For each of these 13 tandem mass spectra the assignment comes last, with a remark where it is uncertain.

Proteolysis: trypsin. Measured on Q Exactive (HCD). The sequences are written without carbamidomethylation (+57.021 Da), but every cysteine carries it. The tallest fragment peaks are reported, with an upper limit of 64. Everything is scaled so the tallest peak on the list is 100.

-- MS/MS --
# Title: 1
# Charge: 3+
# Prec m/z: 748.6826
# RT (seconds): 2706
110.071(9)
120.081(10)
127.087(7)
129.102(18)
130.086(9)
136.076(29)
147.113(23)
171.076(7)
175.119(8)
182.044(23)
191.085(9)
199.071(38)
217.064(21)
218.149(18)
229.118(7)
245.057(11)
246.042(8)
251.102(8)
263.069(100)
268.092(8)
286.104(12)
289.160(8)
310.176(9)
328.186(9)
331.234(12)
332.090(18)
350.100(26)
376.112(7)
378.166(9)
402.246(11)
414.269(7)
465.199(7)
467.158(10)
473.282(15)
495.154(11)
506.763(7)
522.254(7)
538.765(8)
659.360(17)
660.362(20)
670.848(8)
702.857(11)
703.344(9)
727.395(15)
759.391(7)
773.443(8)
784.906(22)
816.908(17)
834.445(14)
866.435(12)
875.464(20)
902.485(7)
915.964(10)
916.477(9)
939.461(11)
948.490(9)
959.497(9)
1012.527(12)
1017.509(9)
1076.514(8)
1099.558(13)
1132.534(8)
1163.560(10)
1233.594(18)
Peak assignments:
147.113	y1
218.149	y2
331.234	y3
939.461	y9
1076.514	y10
538.765	y10++
1163.560	y11
702.857	y13++
759.391	y14++
816.908	y15++
866.435	y16++
263.069	b2
350.100	b3
129.102	y1-H2O
130.086	y1-NH3
199.071	b2-CH4SO
245.057	b2-H2O
286.104	b3-CH4SO
332.090	b3-H2O
495.154	b4-H2O
328.186	int. VDL
378.166	int. YVD
465.199	int. DSYV
110.071	imm. H
136.076	imm. Y
Best candidate: M(+15.99)DSYVDLLQSHGGSM(+31.99)IMLAK
Reliability: 0.45
Alternatives: M(+15.99)DSYVDLLQSHGGSMIM(+31.99)LAK (confidence 0.40)

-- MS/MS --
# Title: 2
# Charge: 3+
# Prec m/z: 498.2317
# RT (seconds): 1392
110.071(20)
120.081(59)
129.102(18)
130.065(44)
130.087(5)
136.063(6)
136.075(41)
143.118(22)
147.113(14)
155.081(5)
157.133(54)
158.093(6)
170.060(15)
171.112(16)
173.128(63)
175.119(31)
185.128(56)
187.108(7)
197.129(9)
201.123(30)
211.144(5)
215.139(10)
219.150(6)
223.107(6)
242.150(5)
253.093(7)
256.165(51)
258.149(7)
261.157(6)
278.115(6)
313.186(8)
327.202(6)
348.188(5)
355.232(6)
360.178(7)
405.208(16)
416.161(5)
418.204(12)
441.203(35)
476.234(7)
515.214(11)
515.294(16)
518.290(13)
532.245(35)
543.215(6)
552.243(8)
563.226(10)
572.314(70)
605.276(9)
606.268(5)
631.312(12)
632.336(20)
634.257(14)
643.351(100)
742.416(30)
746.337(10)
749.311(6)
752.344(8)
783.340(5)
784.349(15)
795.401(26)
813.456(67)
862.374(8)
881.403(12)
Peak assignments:
175.119	y1
418.204	y3
532.245	y4
631.312	y5
746.337	y6
563.226	b4
634.257	b5
862.374	b7
158.093	y1-NH3
515.214	y4-NH3
606.268	a5
110.071	imm. H
120.081	imm. F
136.075	imm. Y
Best candidate: FYHDALDVNNER
Reliability: 0.95
Elemental formula: C65H93N19O22; Calculated mass: 1491.6743 Da

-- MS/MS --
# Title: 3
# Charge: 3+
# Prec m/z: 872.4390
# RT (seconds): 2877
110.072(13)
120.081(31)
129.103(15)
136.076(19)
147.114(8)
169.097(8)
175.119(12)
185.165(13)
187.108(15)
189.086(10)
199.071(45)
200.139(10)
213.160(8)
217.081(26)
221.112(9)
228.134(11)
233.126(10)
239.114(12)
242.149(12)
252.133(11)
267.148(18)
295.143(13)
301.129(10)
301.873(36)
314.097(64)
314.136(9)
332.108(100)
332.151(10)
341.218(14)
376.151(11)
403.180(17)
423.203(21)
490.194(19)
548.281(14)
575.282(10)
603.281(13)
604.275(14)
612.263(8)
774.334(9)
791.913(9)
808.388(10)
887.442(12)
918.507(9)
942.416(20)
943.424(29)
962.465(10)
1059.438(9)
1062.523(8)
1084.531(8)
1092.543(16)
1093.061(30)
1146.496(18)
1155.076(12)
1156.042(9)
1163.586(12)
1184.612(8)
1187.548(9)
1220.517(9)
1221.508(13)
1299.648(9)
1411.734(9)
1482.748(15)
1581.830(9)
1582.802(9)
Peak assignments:
147.114	y1
548.281	y4
918.507	y8
1184.612	y10
1411.734	y12
1482.748	y13
1581.830	y14
1092.543	y19++
217.081	b2
332.108	b3
129.103	y1-H2O
199.071	b2-H2O
314.097	b3-H2O
189.086	a2
376.151	int. PYD
490.194	int. PYDN
110.072	imm. H
136.076	imm. Y
Best candidate: DTDVPYDNIVALNEHASVLHYTK with an M+1 precursor
Reliability: 0.85
Elemental formula: C116H176N30O39; Calculated mass: 2613.2711 Da

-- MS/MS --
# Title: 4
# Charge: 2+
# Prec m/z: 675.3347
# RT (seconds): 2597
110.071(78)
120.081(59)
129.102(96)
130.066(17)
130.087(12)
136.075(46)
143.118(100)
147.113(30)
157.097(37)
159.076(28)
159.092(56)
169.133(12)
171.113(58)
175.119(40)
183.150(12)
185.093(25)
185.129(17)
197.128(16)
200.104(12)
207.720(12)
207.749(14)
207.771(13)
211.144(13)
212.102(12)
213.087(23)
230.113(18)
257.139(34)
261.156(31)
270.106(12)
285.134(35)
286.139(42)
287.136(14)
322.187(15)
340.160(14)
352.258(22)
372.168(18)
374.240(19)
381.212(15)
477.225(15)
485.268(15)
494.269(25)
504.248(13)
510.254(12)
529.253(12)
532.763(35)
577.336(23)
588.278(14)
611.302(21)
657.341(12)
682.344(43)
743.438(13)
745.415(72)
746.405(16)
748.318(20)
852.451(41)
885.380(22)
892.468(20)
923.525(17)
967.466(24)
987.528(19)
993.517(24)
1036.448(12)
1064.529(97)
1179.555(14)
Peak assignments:
147.113	y1
510.254	y4
611.302	y5
682.344	y6
852.451	y8
967.466	y9
1064.529	y10
532.763	y10++
1179.555	y11
171.113	b2
286.139	b3
129.102	y1-H2O
130.087	y1-NH3
143.118	a2
270.106	int. PN(+0.98)G
120.081	imm. F
Best candidate: GIDPN(+0.98)GLATSFEK
Reliability: 0.99
Elemental formula: C59H92N14O22; Calculated mass: 1348.6511 Da

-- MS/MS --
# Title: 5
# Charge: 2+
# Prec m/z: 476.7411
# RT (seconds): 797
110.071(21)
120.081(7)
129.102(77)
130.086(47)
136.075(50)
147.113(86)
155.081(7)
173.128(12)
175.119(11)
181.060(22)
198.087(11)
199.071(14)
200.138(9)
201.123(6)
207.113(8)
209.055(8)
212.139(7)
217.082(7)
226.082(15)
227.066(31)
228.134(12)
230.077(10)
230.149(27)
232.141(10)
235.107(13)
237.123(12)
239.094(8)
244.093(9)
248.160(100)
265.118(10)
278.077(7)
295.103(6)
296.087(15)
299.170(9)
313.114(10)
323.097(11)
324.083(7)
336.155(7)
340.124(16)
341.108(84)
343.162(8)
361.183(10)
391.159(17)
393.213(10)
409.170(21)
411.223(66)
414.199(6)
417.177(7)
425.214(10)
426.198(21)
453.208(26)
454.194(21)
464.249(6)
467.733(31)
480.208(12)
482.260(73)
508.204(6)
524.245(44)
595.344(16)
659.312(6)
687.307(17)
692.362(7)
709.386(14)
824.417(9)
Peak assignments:
147.113	y1
248.160	y2
411.223	y3
482.260	y4
595.344	y5
709.386	y6
824.417	y7
244.093	b2
129.102	y1-H2O
130.086	y1-NH3
230.149	y2-H2O
393.213	y3-H2O
464.249	y4-H2O
692.362	y6-NH3
226.082	b2-H2O
227.066	b2-NH3
340.124	b3-H2O
341.108	b3-NH3
453.208	b4-H2O
454.194	b4-NH3
524.245	b5-H2O
687.307	b6-H2O
467.733	prec-H2O++
200.138	int. NL-CO
207.113	int. AY-CO
228.134	int. NL
230.077	int. N(+0.98)N
235.107	int. AY
237.123	int. YT-CO
265.118	int. YT
299.170	int. NLA
336.155	int. AYT
343.162	int. N(+0.98)NL
414.199	int. N(+0.98)NLA
136.075	imm. Y
Best candidate: QN(+0.98)NLAYTK
Reliability: 0.95
Elemental formula: C41H65N11O15; Calculated mass: 951.4662 Da

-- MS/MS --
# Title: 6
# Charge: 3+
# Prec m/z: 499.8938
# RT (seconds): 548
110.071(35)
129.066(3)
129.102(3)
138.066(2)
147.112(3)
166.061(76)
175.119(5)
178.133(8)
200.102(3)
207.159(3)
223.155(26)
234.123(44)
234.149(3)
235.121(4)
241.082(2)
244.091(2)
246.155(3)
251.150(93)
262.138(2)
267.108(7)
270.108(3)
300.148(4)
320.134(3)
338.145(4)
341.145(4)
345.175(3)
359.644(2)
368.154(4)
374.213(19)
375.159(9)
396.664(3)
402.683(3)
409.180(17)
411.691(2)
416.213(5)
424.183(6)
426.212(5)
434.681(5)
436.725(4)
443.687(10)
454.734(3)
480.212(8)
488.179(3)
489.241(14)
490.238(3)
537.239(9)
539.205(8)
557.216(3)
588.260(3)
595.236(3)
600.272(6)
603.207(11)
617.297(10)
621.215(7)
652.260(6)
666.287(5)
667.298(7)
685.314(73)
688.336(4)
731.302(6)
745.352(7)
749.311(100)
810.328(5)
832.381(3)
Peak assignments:
175.119	y1
246.155	y2
374.213	y4
489.241	y5
617.297	y6
688.336	y7
745.352	y8
832.381	y9
267.108	b2
338.145	b3
409.180	b4
537.239	b5
666.287	b6
810.328	b8
600.272	y6-NH3
320.134	b3-H2O
368.154	b7-H2O++
396.664	b8-H2O++
200.102	int. GAA
244.091	int. N(+0.98)GA
110.071	imm. H
Best candidate: HEAAQESGAQN(+0.98)GAAR
Reliability: 0.99
Elemental formula: C58H92N22O25; Calculated mass: 1496.6604 Da

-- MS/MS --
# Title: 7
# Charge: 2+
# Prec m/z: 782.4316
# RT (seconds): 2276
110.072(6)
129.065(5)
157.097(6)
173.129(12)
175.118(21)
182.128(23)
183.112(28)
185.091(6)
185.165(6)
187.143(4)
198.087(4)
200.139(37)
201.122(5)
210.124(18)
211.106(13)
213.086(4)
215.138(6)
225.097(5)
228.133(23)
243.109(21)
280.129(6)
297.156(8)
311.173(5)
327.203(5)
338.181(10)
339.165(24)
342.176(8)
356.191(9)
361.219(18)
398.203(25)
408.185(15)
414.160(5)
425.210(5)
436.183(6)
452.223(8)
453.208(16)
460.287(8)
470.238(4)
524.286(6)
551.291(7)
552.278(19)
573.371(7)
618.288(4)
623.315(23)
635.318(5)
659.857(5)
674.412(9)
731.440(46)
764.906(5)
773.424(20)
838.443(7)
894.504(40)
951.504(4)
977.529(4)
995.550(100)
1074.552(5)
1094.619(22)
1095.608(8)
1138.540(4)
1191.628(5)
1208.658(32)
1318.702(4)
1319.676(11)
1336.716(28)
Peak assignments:
175.118	y1
361.219	y3
460.287	y4
573.371	y5
674.412	y6
731.440	y7
894.504	y8
995.550	y9
1094.619	y10
1208.658	y11
1336.716	y12
228.133	b2
356.191	b3
470.238	b4
1191.628	y11-NH3
1318.702	y12-H2O
659.857	y12-H2O++
210.124	b2-H2O
211.106	b2-NH3
338.181	b3-H2O
339.165	b3-NH3
452.223	b4-H2O
453.208	b4-NH3
551.291	b5-H2O
552.278	b5-NH3
200.139	a2
773.424	prec-H2O++
173.129	int. VT-CO
183.112	int. VT-H2O
187.143	int. TL-CO
201.122	int. VT
215.138	int. TL
243.109	int. QN
342.176	int. VQN
Best candidate: QVQNVTYGTLVSVR
Reliability: 0.99
Elemental formula: C68H114N20O22; Calculated mass: 1562.8417 Da

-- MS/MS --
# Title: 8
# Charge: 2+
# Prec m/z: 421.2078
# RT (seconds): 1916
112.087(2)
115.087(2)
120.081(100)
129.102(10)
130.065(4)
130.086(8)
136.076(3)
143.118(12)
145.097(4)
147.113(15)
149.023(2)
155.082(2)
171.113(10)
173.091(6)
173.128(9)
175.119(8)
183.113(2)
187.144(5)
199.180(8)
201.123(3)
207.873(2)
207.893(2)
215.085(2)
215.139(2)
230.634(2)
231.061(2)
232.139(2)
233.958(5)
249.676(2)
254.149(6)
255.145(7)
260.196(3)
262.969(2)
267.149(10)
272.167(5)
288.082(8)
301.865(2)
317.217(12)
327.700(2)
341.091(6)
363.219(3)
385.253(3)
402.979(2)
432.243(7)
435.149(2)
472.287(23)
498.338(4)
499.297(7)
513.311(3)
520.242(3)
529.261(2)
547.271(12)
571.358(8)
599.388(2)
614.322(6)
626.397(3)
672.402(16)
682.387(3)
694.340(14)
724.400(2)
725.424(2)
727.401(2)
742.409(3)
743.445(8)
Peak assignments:
147.113	y1
260.196	y2
317.217	y3
432.243	y4
547.271	y5
694.340	y6
129.102	y1-H2O
130.086	y1-NH3
529.261	y5-H2O
267.149	a2
143.118	int. GL-CO
171.113	int. GL
231.061	int. DD
288.082	int. DDG
435.149	int. FDDG
120.081	imm. F
Best candidate: FFDDGLK
Reliability: 0.99
Elemental formula: C40H56N8O12; Calculated mass: 840.4018 Da

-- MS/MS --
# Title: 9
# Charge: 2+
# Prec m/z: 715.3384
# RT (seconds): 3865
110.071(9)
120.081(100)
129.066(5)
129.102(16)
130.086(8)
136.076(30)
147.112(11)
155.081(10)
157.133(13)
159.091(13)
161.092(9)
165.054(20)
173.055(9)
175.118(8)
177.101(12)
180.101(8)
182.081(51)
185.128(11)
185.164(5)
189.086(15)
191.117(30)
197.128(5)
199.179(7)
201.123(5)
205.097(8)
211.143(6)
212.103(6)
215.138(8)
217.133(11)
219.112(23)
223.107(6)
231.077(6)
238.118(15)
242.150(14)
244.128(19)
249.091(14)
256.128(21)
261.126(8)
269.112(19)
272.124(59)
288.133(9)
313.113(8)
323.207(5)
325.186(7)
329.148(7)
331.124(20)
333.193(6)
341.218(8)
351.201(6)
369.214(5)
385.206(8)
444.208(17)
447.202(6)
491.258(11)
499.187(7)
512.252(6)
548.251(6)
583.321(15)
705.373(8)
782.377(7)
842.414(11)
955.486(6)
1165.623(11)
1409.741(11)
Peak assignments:
182.081	y1
269.112	y2
173.055	b2
272.124	b3
385.206	b4
499.187	y4-H2O
782.377	b7-H2O
244.128	a3
341.218	int. VLQ
447.202	int. WLM(+15.99)
548.251	int. TWLM(+15.99)
136.076	imm. Y
159.091	imm. W
Best candidate: DGVLQTWLM(+15.99)TSY
Reliability: 0.75

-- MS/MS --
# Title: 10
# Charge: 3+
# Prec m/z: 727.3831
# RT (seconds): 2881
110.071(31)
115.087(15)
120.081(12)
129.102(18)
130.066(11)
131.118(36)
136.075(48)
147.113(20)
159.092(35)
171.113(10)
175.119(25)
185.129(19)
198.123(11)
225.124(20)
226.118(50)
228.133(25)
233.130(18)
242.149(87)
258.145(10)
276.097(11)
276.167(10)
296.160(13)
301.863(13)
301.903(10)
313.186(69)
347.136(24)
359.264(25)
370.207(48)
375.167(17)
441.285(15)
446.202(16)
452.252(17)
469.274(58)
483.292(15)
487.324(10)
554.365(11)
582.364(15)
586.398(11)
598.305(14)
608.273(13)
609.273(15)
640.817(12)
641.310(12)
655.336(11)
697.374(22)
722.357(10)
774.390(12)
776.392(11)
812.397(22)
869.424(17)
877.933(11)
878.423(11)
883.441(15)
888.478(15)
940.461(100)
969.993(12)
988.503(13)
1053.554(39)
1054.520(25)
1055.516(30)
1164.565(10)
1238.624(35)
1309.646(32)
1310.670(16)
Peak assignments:
175.119	y1
276.167	y2
598.305	y5
697.374	y6
812.397	y7
883.441	y8
940.461	y9
1053.554	y10
1238.624	y12
655.336	y13++
877.933	y17++
969.993	y19++
242.149	b2
313.186	b3
869.424	y17-NH3++
225.124	b2-NH3
296.160	b3-NH3
171.113	int. VA
185.129	int. AL
228.133	int. VAG
276.097	int. GW(+31.99)
347.136	int. AGW(+31.99)
370.207	int. AGQI
375.167	int. GW(+31.99)V
446.202	int. AGW(+31.99)V
110.071	imm. H
159.092	imm. W
Best candidate: IQALAGW(+31.99)VAGQIGADVNHATR
Reliability: 0.85
Elemental formula: C94H150N30O30; Calculated mass: 2179.1134 Da

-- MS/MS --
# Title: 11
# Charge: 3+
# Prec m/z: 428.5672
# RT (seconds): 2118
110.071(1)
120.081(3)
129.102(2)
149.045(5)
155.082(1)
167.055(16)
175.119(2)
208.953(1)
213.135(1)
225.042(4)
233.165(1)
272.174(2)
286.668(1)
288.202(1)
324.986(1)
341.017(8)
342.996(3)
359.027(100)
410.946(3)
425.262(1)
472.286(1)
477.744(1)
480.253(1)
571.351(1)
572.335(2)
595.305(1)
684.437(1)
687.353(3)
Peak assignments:
175.119	y1
288.202	y2
425.262	y3
213.135	y3++
572.335	y4
286.668	y4++
687.353	y5
477.744	y8-NH3++
480.253	b5-H2O
110.071	imm. H
120.081	imm. F
Best candidate: QALQGVDFHLR
Reliability: 0.90
Elemental formula: C57H90N18O16; Calculated mass: 1282.6782 Da

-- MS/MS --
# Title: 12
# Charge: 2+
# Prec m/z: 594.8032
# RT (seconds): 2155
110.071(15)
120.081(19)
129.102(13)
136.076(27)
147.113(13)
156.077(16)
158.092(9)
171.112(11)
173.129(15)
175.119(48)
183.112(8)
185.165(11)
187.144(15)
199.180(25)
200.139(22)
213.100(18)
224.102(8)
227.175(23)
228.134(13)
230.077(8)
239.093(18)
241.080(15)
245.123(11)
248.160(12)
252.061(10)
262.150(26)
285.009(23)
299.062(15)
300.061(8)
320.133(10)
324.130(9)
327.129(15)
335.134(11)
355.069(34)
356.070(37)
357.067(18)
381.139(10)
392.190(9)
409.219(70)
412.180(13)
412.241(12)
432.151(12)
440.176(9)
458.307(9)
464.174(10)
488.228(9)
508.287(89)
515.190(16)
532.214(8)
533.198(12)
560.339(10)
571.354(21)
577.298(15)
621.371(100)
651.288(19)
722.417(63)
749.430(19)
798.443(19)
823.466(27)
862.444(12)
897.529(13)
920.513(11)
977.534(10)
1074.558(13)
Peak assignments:
175.119	y1
262.150	y2
409.219	y3
508.287	y4
621.371	y5
722.417	y6
823.466	y7
412.241	y7++
920.513	y8
977.534	y9
1074.558	y10
158.092	y1-NH3
245.123	y2-NH3
392.190	y3-NH3
252.061	b3-NH3
120.081	imm. F
Best candidate: ND(-18.01)GPTTLVFSR
Reliability: 0.85
Elemental formula: C52H81N15O17; Calculated mass: 1187.5935 Da

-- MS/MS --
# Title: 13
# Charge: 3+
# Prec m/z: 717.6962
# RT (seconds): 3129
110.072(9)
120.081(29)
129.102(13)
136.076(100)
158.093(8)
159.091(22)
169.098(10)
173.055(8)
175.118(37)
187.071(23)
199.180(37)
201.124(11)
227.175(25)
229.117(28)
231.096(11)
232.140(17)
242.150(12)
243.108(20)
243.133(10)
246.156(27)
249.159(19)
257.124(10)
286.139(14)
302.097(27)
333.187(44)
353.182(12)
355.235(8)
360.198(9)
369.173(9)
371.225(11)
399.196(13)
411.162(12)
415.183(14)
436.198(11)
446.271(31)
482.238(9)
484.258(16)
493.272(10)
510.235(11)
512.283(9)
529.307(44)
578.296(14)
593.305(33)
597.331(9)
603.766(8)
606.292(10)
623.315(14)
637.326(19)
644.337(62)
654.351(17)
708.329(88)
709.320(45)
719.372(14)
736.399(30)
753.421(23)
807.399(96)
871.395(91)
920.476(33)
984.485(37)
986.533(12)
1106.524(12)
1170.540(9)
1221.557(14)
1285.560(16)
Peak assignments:
175.118	y1
246.156	y2
333.187	y3
446.271	y4
593.305	y5
708.329	y6
871.395	y7
436.198	y7++
984.485	y8
1170.540	y10
1285.560	y11
227.175	b2
355.235	b3
597.331	b5
654.351	b6
753.421	b7
158.093	y1-NH3
529.307	y5-CH4SO
644.337	y6-CH4SO
807.399	y7-CH4SO
920.476	y8-CH4SO
637.326	b6-NH3
736.399	b7-NH3
199.180	a2
173.055	int. DG
187.071	int. GE
201.124	int. LS
229.117	int. ID
242.150	int. LQ
243.108	int. QN
243.133	int. EL
286.139	int. IDG
302.097	int. DGE
399.196	int. NQGV
415.183	int. IDGE
136.076	imm. Y
Best candidate: LLQNQGVIDGELYDM(+15.99)LSAR
Reliability: 0.99
Elemental formula: C92H151N25O32S; Calculated mass: 2150.0678 Da